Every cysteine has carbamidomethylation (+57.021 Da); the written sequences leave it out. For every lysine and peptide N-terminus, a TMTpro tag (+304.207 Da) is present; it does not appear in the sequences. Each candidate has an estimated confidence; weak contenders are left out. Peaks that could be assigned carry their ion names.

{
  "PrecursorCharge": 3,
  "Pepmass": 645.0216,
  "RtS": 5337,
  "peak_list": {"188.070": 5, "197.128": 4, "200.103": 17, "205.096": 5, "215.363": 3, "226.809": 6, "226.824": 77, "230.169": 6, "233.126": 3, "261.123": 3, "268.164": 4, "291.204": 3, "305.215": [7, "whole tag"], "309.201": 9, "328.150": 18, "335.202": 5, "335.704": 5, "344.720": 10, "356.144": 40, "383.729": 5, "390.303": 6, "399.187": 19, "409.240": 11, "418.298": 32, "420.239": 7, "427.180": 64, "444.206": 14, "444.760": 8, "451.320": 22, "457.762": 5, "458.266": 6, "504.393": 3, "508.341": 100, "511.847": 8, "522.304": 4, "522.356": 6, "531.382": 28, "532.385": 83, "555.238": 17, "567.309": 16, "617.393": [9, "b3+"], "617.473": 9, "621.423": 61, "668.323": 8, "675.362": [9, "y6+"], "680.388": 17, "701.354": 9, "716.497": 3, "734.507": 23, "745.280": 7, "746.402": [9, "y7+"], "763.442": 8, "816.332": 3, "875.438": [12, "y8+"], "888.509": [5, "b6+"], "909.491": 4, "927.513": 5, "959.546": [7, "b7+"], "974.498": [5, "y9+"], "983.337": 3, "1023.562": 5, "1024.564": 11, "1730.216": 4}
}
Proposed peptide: ALQAEAAVEAVAQAMR
ID confidence: 90%
Mods: only the fixed ones | Theoretical neutral mass: 1932.0423 Da | Bond coverage: 6 of 15 | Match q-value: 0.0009 | Residues whose order the peaks leave open: A1-Q3, A4-A6, V11-R16

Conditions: Proteins were cut into peptides with trypsin. These spectra were measured on Orbitrap Fusion Lumos.